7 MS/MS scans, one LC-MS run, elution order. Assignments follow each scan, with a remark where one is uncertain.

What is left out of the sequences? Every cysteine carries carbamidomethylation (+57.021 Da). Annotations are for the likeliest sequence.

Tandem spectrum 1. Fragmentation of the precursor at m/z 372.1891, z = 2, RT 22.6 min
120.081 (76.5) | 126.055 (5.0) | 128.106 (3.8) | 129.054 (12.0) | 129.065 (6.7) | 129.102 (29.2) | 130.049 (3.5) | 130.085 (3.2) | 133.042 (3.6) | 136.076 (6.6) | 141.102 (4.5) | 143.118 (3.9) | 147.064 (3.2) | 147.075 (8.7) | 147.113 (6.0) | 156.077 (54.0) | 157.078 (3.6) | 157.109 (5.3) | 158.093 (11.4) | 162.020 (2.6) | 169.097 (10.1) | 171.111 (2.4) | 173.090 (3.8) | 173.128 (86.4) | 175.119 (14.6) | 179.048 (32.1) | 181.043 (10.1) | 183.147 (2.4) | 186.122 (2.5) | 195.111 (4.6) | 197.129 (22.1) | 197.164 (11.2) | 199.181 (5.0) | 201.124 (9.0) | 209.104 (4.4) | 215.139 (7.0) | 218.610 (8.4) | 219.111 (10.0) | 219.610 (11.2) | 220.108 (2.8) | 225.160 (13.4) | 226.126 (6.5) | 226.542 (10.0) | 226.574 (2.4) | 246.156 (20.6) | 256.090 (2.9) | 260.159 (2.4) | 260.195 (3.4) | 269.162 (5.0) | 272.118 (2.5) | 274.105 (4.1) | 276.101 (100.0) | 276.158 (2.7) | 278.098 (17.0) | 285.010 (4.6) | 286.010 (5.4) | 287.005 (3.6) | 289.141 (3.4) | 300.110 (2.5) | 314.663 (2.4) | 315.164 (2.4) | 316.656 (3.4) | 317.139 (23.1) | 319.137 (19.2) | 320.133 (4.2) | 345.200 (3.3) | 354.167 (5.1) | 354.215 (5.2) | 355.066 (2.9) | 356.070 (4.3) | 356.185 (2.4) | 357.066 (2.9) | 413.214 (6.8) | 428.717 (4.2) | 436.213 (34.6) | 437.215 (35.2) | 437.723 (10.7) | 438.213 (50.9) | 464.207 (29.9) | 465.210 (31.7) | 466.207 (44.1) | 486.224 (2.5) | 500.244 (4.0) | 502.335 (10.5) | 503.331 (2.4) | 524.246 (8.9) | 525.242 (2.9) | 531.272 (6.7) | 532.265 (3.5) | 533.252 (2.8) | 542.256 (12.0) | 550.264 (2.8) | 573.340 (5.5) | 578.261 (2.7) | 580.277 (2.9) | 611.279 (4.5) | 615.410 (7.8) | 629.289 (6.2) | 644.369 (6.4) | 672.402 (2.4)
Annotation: none made
Top candidate: not identified

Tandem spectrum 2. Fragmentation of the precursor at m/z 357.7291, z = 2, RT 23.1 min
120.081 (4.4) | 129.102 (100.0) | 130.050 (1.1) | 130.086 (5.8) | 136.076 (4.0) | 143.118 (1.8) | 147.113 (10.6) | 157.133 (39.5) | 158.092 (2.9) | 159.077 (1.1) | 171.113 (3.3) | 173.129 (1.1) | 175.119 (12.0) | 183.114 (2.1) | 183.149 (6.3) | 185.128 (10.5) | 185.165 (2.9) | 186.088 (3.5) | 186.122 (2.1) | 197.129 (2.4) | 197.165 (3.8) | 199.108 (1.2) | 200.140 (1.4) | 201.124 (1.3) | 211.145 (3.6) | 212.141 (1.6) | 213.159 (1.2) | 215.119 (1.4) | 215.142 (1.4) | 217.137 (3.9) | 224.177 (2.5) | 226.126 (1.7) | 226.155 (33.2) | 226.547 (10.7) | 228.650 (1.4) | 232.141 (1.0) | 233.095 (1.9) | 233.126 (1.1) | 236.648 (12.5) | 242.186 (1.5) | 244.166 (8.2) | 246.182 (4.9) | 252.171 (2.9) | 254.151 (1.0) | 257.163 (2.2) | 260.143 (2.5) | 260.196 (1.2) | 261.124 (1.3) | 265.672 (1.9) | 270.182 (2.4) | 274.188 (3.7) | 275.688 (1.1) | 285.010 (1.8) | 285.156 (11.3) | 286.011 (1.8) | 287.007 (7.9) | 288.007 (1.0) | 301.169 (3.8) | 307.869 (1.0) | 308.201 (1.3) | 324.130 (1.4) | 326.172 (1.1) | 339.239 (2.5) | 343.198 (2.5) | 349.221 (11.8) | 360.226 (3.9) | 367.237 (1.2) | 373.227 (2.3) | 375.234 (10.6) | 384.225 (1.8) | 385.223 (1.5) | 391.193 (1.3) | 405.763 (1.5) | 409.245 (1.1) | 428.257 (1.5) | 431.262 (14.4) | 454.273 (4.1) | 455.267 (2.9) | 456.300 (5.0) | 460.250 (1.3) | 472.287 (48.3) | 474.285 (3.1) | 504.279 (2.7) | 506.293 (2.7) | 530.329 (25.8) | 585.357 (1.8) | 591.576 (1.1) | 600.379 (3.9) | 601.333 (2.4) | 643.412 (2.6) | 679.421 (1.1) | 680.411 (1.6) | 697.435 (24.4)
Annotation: 129.102: y1-18, 157.133: a2, 530.329: y5, 431.262: y4, 349.221: precursor-17^2, 285.156: int. VAN, 147.113: y1, 185.128: b2, 130.086: y1-17, 246.182: y2, 360.226: y3, 643.412: y6, 343.198: y3-17, 265.672: y5^2, 384.225: int. VANV
Top candidate: ALVANVK
Chance of being right: 90%
Formula: C32H59N9O9
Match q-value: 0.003
Further peaks fit a co-eluting peptide: MKIPKPTVR (3+, m/z 357.22): 175.119: y1, 260.143: b2, 274.188: y2, 373.227: b3, 375.234: y3, 472.287: y4, 600.379: y5, 697.435: y6

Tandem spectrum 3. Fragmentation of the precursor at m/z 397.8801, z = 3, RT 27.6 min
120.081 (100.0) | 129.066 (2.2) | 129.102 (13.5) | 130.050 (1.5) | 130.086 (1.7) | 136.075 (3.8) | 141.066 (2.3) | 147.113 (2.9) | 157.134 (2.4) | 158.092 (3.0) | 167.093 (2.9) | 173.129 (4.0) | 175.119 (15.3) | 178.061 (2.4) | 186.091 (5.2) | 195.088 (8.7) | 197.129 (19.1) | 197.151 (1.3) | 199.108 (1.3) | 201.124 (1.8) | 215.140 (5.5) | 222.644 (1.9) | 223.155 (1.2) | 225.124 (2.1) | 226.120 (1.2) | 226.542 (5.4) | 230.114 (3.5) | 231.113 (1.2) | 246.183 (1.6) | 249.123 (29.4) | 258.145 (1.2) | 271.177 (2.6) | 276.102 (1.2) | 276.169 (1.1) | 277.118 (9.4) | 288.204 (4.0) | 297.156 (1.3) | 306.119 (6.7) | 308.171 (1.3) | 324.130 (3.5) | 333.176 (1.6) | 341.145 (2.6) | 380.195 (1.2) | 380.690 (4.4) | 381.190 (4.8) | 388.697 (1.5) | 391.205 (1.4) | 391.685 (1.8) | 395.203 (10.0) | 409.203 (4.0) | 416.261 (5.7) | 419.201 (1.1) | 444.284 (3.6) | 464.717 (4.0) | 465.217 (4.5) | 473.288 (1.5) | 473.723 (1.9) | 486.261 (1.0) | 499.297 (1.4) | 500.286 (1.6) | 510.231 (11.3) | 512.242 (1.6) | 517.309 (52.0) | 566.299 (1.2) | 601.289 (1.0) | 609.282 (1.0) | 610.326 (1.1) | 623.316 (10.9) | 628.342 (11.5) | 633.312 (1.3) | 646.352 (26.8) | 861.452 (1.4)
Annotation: 120.081: imm(F), 129.102: y1-18, 465.217: b8-17^2, 464.717: b8-18^2, 409.203: y7^2, 444.284: y4, 147.113: y1, 222.644: y4^2, 473.723: b8^2, 130.086: y1-17, 246.183: y2, 633.312: b5, 276.169: b2
Top candidate: FKVEEDPTVK
Chance of being right: 50%

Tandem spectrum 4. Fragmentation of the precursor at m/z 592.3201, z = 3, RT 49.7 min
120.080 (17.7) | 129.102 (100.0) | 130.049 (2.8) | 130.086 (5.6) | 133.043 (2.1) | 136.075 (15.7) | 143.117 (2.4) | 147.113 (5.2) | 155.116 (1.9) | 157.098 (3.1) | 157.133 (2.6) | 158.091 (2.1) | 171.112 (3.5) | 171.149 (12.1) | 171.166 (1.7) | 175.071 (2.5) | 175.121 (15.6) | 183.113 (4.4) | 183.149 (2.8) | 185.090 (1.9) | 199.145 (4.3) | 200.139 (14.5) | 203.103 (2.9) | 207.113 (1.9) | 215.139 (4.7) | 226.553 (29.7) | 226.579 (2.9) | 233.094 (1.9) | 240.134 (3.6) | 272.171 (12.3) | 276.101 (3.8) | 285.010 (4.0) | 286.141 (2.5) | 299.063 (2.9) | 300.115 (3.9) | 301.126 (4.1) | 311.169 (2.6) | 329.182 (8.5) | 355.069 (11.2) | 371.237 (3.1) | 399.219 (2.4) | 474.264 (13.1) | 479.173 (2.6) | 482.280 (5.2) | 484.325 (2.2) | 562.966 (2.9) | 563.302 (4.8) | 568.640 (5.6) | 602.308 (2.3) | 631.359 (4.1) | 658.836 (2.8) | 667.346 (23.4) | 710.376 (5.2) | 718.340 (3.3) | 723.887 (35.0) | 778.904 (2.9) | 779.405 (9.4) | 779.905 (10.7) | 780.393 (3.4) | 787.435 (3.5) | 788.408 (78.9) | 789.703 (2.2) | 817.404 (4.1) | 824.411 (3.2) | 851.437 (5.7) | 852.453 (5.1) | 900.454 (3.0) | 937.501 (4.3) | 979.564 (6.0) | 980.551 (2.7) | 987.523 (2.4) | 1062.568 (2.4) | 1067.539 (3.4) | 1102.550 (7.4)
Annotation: 788.408: y13^2, 723.887: y12^2, 667.346: y11^2, 120.080: imm(F), 175.121: y1, 200.139: b2, 474.264: y4, 779.905: y13-17^2, 779.405: y13-18^2, 329.182: b3, 568.640: y14^3, 852.453: y14^2, 183.113: b2-17, 817.404: y7, 171.112: int. VA, 718.340: y6, 658.836: y11-17^2, 311.169: b3-18, 286.141: y5-18^2, 143.117: int. VA-28, 158.091: y1-17
Top candidate: AKELFNVRVEDVAER
Chance of being right: 99%
Formula: C77H127N23O25
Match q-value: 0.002

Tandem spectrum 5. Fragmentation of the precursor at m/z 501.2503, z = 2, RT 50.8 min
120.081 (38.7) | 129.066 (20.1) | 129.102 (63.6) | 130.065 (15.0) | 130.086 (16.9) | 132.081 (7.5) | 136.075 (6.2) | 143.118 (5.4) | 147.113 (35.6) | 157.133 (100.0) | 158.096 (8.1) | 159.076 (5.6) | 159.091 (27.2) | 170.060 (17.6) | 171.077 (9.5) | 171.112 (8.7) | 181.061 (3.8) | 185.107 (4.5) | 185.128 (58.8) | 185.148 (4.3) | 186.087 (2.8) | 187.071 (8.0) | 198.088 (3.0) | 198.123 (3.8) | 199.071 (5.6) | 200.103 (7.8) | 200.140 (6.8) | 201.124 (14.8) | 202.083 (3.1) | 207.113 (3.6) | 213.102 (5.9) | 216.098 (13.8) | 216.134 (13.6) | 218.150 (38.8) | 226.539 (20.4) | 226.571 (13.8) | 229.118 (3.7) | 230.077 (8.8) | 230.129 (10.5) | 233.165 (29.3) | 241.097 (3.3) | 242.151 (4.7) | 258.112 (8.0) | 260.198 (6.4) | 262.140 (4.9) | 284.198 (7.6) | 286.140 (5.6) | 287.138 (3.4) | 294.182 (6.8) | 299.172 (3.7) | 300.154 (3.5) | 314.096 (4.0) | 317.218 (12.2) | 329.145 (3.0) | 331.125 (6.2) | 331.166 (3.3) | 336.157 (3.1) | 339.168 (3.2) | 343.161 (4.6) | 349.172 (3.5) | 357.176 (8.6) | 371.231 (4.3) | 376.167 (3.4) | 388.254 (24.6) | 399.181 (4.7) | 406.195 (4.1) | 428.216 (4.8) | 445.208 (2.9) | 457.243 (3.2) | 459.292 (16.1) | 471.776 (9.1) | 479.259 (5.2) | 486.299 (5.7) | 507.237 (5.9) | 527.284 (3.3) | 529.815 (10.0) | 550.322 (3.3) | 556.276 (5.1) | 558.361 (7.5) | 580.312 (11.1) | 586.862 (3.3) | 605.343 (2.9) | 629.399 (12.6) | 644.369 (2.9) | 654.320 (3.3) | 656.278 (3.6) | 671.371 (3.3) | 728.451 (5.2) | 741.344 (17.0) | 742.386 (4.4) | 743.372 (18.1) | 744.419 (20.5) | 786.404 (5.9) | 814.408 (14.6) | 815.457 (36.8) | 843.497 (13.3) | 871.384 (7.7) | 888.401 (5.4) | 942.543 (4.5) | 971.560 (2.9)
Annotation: 129.102: y1-18, 120.081: imm(F), 147.113: y1, 159.091: imm(W), 743.372: y6, 130.086: y1-17, 814.408: y7, 580.312: y5, 230.129: a2, 294.182: y2, 136.075: imm(Y), 479.259: y4
Top candidate: WAYTGQFK selected as M+1
Chance of being right: 90%
Formula: C49H65N11O12
Further peaks fit a co-eluting peptide: ALADAVAQIK (2+, m/z 500.30): 185.128: b2, 260.198: y2, 388.254: y3, 459.292: y4, 558.361: y5, 629.399: y6, 744.419: y7, 815.457: y8

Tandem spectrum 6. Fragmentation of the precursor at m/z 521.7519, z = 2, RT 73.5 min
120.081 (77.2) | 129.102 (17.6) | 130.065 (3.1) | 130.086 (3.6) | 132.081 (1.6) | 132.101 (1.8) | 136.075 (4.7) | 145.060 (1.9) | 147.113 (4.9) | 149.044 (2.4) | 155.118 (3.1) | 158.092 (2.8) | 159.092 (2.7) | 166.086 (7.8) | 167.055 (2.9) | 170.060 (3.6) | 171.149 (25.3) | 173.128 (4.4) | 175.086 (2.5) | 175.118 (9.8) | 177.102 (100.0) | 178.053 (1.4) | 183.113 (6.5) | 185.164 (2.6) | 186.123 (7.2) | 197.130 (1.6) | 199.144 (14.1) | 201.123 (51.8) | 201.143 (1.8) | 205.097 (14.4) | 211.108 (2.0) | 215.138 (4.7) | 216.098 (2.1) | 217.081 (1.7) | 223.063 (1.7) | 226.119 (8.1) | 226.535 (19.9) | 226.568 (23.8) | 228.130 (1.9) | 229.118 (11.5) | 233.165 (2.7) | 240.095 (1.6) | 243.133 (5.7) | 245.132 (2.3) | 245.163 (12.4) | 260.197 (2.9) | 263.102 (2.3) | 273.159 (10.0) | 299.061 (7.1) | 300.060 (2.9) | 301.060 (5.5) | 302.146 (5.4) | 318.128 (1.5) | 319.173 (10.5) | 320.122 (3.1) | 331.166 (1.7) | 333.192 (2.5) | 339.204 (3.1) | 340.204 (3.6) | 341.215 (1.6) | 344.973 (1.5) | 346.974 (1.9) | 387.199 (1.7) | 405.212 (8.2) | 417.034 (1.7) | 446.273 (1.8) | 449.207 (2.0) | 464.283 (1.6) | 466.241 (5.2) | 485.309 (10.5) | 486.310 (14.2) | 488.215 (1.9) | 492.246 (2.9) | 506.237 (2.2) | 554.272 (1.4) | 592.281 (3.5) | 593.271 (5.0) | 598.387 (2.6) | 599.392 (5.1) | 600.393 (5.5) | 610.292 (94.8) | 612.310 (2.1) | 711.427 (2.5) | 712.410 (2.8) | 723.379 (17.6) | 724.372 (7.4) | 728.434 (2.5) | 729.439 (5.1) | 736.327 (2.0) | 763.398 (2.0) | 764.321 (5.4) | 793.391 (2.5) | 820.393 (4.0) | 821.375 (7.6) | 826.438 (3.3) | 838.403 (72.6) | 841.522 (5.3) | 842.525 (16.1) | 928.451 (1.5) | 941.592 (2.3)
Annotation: none made
Top candidate: unassigned

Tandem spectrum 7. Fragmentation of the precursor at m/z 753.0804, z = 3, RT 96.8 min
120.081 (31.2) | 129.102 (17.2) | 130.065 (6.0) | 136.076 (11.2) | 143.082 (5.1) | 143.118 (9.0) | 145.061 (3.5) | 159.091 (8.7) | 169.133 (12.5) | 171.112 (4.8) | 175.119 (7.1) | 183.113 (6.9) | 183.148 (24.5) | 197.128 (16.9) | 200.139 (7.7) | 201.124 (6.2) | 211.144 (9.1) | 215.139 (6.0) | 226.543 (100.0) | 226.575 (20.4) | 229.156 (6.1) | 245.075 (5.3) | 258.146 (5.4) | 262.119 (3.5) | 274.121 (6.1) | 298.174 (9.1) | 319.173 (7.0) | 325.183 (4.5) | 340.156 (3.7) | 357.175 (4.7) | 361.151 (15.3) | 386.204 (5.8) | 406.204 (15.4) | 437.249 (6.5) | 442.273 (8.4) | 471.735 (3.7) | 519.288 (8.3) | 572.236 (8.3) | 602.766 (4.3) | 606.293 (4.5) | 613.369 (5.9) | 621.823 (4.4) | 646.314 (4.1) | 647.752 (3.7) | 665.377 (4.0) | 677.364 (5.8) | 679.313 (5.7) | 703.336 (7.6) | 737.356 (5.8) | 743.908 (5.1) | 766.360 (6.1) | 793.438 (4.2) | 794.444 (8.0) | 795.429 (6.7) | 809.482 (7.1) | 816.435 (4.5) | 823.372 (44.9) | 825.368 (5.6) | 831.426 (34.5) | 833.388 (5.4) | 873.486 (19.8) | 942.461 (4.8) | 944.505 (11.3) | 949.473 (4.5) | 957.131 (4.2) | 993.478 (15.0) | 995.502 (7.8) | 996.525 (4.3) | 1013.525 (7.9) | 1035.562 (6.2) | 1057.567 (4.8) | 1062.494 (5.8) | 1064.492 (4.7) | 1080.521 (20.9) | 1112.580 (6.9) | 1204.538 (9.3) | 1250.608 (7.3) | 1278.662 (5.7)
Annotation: none made
Top candidate: no confident match

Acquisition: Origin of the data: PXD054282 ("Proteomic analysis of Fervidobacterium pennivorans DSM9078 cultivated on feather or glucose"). Sample source (organism): Fervidobacterium pennivorans DSM 9078. The sample: strain: DSM 9078; genome: CP003260. The proteins underwent trypsin digestion. Instrument for these spectra: Orbitrap Exploris 480.